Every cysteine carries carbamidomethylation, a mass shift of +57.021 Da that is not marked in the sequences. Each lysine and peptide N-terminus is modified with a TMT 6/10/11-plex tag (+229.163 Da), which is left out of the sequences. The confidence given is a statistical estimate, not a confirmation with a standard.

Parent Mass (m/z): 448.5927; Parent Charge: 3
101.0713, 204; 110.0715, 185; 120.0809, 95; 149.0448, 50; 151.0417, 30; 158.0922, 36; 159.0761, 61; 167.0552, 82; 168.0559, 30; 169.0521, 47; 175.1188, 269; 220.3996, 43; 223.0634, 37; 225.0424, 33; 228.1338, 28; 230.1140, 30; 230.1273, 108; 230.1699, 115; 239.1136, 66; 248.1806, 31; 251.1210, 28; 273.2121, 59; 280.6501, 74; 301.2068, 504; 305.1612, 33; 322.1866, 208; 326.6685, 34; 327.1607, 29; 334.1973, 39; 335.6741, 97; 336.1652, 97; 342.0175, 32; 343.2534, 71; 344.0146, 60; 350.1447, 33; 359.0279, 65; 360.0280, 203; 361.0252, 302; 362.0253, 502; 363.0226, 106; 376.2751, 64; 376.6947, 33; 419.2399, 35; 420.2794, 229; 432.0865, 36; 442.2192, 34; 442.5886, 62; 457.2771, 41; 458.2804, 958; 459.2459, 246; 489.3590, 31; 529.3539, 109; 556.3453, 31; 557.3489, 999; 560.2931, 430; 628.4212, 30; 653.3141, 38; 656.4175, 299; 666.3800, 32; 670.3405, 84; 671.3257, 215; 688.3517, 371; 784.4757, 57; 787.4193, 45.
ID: IDVVQTHFR
Chance of being right: 99%
Lower-ranked matches: none
Formula: C58[13C]4H99N16[15N]O16
Calculated mass: 1342.7560 Da
Explained intensity: 65%
Bond coverage: 8 of 8
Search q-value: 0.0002
From protein: Glycosyltransferase (E8L03_02995, A0ABX6NDX1)
Protein positions: 136-144
Precursor neutral mass: 1342.756 Da
Order not shown by the fragments: none
Fragment assignments:
101.0713, 204 "imm. Q"; 110.0715, 185 "imm. H"; 120.0809, 95 "imm. F"; 149.0448, 50 "n/a"; 151.0417, 30 "n/a"; 158.0922, 36 "y1-NH3"; 159.0761, 61 "n/a"; 167.0552, 82 "n/a"; 168.0559, 30 "n/a"; 169.0521, 47 "n/a"; 175.1188, 269 "y1"; 220.3996, 43 "n/a"; 223.0634, 37 "n/a"; 225.0424, 33 "n/a"; 228.1338, 28 "internal-VQ"; 230.1140, 30 "internal-QT"; 230.1273, 108 "y3++"; 230.1699, 115 "tag ion"; 239.1136, 66 "internal-TH"; 248.1806, 31 "n/a"; 251.1210, 28 "n/a"; 273.2121, 59 "n/a"; 280.6501, 74 "y4++"; 301.2068, 504 "n/a"; 305.1612, 33 "y2-NH3"; 322.1866, 208 "y2"; 326.6685, 34 "n/a"; 327.1607, 29 "n/a"; 334.1973, 39 "n/a"; 335.6741, 97 "y5-H2O++"; 336.1652, 97 "y5-NH3++"; 342.0175, 32 "n/a"; 343.2534, 71 "b1"; 344.0146, 60 "n/a"; 350.1447, 33 "n/a"; 359.0279, 65 "n/a"; 360.0280, 203 "n/a"; 361.0252, 302 "n/a"; 362.0253, 502 "n/a"; 363.0226, 106 "n/a"; 376.2751, 64 "n/a"; 376.6947, 33 "n/a"; 419.2399, 35 "n/a"; 420.2794, 229 "n/a"; 432.0865, 36 "n/a"; 442.2192, 34 "y3-NH3"; 442.5886, 62 "parent-H2O+++"; 457.2771, 41 "n/a"; 458.2804, 958 "b2"; 459.2459, 246 "y3"; 489.3590, 31 "n/a"; 529.3539, 109 "a3"; 556.3453, 31 "n/a"; 557.3489, 999 "b3"; 560.2931, 430 "y4"; 628.4212, 30 "a4"; 653.3141, 38 "n/a"; 656.4175, 299 "b4"; 666.3800, 32 "n/a"; 670.3405, 84 "y5-H2O"; 671.3257, 215 "y5-NH3"; 688.3517, 371 "y5"; 784.4757, 57 "b5"; 787.4193, 45 "y6".

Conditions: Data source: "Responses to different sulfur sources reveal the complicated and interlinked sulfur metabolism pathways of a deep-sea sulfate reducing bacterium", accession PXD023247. Sample source (organism): Oceanidesulfovibrio marinus. Recorded for this sample: run type: fraction series; strain: CS1; material: cells. Proteins were cut into peptides with trypsin. Precursors were fragmented using HCD; instrument: Q Exactive Plus.